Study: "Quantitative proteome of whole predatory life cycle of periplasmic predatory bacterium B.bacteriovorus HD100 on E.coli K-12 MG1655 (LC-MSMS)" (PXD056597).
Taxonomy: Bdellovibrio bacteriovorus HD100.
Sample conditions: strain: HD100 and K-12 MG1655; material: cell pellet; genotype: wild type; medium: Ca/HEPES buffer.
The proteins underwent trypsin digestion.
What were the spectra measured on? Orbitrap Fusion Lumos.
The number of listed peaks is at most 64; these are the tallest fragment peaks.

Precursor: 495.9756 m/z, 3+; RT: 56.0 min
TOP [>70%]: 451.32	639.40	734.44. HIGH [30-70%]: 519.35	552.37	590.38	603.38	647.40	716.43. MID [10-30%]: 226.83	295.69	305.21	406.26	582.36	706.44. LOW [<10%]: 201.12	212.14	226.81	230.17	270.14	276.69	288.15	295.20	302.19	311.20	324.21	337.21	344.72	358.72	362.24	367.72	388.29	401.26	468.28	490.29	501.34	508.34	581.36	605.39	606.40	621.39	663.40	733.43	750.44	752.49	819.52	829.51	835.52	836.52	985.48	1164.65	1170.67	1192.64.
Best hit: (+304.21)-TLAGSISTK(+304.21) (confident, 99%)
Formula: C53[13C]14H118N12[15N]4O20; Theoretical neutral mass: 1484.9059 Da; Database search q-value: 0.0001; Taxon: Bdellovibrio bacteriovorus; Neutral mass: 1484.905 Da
Labelled peaks: 201.12 int. SI, 270.14 int. SIS-H2O, 276.69 y(2)++, 288.15 int. SIS, 305.21 cleaved tag, 311.20 y(3)-H2O++, 406.26 b(1), 451.32 y(1), 501.34 b(2)-H2O, 519.35 b(2), 552.37 y(2), 590.38 b(3), 621.39 y(3)-H2O, 639.40 y(3), 647.40 b(4), 706.44 a(5), 716.43 b(5)-H2O, 734.44 b(5), 752.49 y(4), 829.51 b(6)-H2O